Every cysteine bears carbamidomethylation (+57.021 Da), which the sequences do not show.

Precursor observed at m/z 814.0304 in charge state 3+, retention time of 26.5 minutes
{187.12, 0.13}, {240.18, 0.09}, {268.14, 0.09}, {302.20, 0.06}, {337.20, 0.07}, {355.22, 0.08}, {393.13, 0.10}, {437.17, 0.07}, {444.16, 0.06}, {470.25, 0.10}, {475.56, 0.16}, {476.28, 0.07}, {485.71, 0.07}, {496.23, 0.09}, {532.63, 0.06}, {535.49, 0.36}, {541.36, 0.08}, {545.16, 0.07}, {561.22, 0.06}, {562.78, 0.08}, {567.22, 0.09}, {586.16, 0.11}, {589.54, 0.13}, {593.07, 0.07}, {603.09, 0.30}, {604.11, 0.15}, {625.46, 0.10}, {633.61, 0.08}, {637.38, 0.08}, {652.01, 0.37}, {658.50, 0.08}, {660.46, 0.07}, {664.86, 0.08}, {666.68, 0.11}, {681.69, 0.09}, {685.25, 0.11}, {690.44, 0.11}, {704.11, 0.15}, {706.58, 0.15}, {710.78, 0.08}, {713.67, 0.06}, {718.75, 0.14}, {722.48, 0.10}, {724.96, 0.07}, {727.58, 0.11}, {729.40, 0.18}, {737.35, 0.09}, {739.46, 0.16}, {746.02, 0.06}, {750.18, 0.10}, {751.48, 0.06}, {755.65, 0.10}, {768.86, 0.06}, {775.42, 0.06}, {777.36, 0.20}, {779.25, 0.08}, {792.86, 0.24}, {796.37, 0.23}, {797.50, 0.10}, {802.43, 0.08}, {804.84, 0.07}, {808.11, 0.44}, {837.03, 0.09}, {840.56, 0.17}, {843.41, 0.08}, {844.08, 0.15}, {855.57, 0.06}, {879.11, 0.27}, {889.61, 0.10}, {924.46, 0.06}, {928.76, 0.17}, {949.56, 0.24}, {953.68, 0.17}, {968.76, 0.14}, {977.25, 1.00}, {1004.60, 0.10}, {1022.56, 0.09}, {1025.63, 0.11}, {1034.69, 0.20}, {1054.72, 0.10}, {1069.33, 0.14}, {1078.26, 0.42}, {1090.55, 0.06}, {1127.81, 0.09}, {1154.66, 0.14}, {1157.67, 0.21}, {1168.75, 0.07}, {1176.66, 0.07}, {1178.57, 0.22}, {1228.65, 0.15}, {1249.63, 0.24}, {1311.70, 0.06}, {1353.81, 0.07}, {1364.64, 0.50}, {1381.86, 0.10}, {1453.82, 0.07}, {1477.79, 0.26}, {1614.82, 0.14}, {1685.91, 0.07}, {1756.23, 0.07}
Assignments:
m/z 496.23: y4
m/z 690.44: y6 +GH
m/z 777.36: y7 +S
m/z 949.56: y9 +GD
m/z 475.56: y9^2
m/z 561.22: y11^2 +GD
m/z 1178.57: y12 +G
m/z 1249.63: y13 +A
m/z 625.46: y13^2
m/z 1364.64: y14 +D
m/z 1477.79: y15 +I
m/z 739.46: y15^2
m/z 1614.82: y16 +H
m/z 1685.91: y17 +A
m/z 843.41: y17^2
m/z 562.78: y17^3
m/z 879.11: y18^2 +A
m/z 928.76: y19^2 +V
m/z 977.25: y20^2 +P
m/z 652.01: y20^3
m/z 1034.69: y21^2 +D
m/z 1078.26: y22^2 +S
m/z 1127.81: y23^2 +V
m/z 187.12: b2 +EG
m/z 660.46: b14^2
m/z 1025.63: y21-H2O^2
m/z 268.14: b3-H2O
m/z 355.22: b4-H2O
m/z 470.25: b5-H2O
m/z 737.35: b8-H2O or b16-H2O^2
Potential peptides:
* EGVSDPVAAHIDAGGDGDSGHAYSR (prob. 99%)
PTMs: none | Error: +0.3 ppm | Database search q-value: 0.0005 | Residues whose order the peaks leave open: E1-G2, G15-D16, G17-D18, G20-H21, A22-R25

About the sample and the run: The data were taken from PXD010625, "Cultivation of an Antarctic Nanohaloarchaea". Conditions of this sample: run type: fraction series; organism: Candidatus Nanohaloarchaeum antarcticus with Halorubrum lacusprofundi (enrichment co-culture); material: cells (whole cell protein extract); extract: SDS-PAGE gel slice, in-gel trypsin digest; fraction: gel slice 175-315 kDa. Proteins were digested with trypsin. The measurements were made on Orbitrap Fusion Lumos. Fragments were measured at unit resolution, so match them within 0.5 m/z.